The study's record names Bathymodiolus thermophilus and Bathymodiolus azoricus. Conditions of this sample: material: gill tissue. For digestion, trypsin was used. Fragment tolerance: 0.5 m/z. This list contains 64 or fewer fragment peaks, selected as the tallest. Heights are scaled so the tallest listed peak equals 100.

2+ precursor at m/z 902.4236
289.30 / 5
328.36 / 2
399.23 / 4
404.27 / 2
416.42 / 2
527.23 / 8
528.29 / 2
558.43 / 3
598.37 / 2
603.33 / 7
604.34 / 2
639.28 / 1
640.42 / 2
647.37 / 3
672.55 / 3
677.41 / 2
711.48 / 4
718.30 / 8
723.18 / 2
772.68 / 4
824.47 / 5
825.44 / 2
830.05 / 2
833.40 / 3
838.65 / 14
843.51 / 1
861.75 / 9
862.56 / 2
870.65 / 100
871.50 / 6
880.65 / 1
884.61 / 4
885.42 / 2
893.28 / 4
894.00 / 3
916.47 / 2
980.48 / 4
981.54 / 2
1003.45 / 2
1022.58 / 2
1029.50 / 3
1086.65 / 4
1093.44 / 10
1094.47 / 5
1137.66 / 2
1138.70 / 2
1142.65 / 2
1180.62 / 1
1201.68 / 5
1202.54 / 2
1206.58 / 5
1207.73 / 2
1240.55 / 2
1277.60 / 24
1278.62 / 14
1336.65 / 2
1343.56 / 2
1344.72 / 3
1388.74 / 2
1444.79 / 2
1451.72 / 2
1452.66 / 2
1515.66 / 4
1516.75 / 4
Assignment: IM[Oxidation]VTHLLM[Oxidation]DDAQDNR [99%]
Mods: oxidation on M2 and oxidation on M8 | Mass error: +2.0 ppm | Intensity explained: 27% | Bond coverage: 11 of 14 | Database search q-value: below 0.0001 | Precursor neutral mass: 1802.833 Da | Order taken from the database: I1-M2, A11-Q12, N14-R15
Ions assigned: 289.30 -> y2+, 404.27 -> y3+, 603.33 -> y5+, 718.30 -> y6+, 833.40 -> y7+, 980.48 -> y8+, 1093.44 -> y9+, 1206.58 -> y10+, 672.55 -> y11++, 1444.79 -> y12+, 772.68 -> y13++, 711.48 -> b6+, 824.47 -> b7+, 1086.65 -> b9+, 1201.68 -> b10+, 1515.66 -> b13+, 604.34 -> y5+ iso1, 825.44 -> b7+ iso1, 981.54 -> y8+ iso1, 1094.47 -> y9+ iso1, 1202.54 -> b10+ iso1, 1207.73 -> y10+ iso1, 1516.75 -> b13+ iso1